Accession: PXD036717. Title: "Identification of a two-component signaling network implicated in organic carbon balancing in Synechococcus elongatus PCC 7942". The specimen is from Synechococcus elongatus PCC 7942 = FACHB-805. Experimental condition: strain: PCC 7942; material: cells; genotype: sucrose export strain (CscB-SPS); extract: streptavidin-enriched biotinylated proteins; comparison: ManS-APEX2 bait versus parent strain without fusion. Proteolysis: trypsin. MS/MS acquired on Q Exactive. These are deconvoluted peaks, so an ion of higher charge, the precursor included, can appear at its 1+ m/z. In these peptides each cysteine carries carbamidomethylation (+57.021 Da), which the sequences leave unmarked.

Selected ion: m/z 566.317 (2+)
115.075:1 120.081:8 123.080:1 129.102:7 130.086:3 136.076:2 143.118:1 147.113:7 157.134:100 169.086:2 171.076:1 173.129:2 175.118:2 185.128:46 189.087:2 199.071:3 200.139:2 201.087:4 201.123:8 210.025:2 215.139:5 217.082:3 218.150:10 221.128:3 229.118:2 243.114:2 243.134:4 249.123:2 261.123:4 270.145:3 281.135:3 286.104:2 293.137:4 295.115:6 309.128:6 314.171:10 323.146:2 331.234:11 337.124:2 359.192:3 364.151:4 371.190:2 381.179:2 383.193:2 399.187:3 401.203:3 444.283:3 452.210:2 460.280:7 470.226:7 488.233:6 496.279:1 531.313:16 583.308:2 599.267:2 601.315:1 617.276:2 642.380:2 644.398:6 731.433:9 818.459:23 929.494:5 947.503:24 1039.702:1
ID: ALESSLAEIAK [high, 99%]
Mods: none; Elemental formula: C49H86N12O18; Intensity explained: 79%; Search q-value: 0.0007; Source protein: Large ribosomal subunit protein uL5 (rplE, Q31L19); Protein's organism: Synechococcus elongatus; Measured neutral mass: 1130.619 Da
Peaks accounted for:
m/z 147.113: y(1)
m/z 218.150: y(2)
m/z 331.234: y(3)
m/z 460.280: y(4)
m/z 531.313: y(5)
m/z 644.398: y(6)
m/z 731.433: y(7)
m/z 818.459: y(8)
m/z 947.503: y(9)
m/z 185.128: b(2)
m/z 314.171: b(3)
m/z 401.203: b(4)
m/z 488.233: b(5)
m/z 601.315: b(6)
m/z 129.102: y(1)-H2O
m/z 130.086: y(1)-NH3
m/z 200.139: y(2)-H2O
m/z 201.123: y(2)-NH3
m/z 929.494: y(9)-H2O
m/z 383.193: b(4)-H2O
m/z 470.226: b(5)-H2O
m/z 583.308: b(6)-H2O
m/z 157.134: a(2)
m/z 189.087: internal ES-CO
m/z 199.071: internal ES-H2O
m/z 201.087: internal AE
m/z 215.139: internal LE-CO
m/z 217.082: internal ES
m/z 243.134: internal LE
m/z 359.192: internal SSLA